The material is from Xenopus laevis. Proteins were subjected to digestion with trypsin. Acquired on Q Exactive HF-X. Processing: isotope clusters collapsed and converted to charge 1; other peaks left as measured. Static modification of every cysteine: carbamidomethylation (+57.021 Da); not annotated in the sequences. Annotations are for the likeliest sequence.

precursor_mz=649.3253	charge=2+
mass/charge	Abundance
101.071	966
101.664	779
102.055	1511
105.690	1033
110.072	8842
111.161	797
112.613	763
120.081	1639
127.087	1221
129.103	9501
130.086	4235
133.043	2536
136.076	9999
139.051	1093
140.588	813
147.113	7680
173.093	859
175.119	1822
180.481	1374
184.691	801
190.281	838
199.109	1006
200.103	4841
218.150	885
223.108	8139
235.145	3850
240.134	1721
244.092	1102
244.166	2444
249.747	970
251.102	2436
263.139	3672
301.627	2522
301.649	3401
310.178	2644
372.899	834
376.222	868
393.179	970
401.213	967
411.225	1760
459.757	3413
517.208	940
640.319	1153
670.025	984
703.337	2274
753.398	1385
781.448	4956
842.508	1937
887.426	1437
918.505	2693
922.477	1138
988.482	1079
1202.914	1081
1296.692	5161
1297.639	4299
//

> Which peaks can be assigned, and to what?
147.113 is y1; 310.178 is y2; 411.225 is y3; 781.448 is y7; 918.505 is y8; 459.757 is y8++; 251.102 is b2; 517.208 is b4; 887.426 is b8; 988.482 is b9; 129.103 is y1-H2O; 130.086 is y1-NH3; 223.108 is a2; 640.319 is precursor-H2O++; 1297.639 is precursor; 102.055 is Imm-E; 110.072 is Imm-H; 136.076 is Imm-Y

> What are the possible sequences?
SYEHGSLLTYK
Assignment confidence: near certain, 99%
Close rivals: none found